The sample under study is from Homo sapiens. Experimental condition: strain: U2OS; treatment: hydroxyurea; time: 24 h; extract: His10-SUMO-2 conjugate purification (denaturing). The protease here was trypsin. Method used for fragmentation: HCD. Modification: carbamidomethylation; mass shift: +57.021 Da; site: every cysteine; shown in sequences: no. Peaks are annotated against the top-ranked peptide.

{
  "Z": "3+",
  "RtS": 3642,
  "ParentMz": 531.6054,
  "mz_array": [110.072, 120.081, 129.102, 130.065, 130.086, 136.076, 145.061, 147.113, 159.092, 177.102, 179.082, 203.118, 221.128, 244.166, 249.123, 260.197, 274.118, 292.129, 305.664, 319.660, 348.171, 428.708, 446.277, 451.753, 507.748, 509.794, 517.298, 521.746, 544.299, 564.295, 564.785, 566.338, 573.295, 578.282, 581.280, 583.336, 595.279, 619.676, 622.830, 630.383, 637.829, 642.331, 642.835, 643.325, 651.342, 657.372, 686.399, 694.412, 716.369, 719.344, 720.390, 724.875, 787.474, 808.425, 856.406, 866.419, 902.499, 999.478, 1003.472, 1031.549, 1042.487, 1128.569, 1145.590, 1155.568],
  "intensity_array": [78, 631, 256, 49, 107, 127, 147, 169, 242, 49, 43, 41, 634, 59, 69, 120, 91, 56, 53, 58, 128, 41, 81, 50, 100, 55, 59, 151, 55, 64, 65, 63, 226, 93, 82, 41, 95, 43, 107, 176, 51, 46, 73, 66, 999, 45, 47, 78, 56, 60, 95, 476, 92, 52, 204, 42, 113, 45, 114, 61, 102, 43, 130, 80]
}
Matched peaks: 147.113 y1, 260.197 y2, 446.277 y3, 583.336 y4, 902.499 y6, 451.753 y6++, 1031.549 y7, 1145.590 y8, 573.295 y8++, 622.830 y9++, 651.342 y10++, 724.875 y11++, 145.061 b1, 292.129 b2, 129.102 y1-H2O, 130.086 y1-NH3, 1128.569 y8-NH3, 564.295 y8-H2O++, 564.785 y8-NH3++, 642.331 y10-H2O++, 716.369 y11-NH3++, 274.118 b2-H2O, 110.072 imm. H, 120.081 imm. F, 136.076 imm. Y, 159.092 imm. W
Proposed sequence: (+43.01)-TFGVNEYRHWIK, very high
Calculated mass: 1591.7896 Da
Precursor error: +3.0 ppm
Intensity explained: 57%
Source protein: Transcription initiation factor TFIID subunit 2 (TAF2, Q6P1X5)
Organism: Homo sapiens
Observed mass: 1591.794 Da
Stretches of unproven order: Y7-R8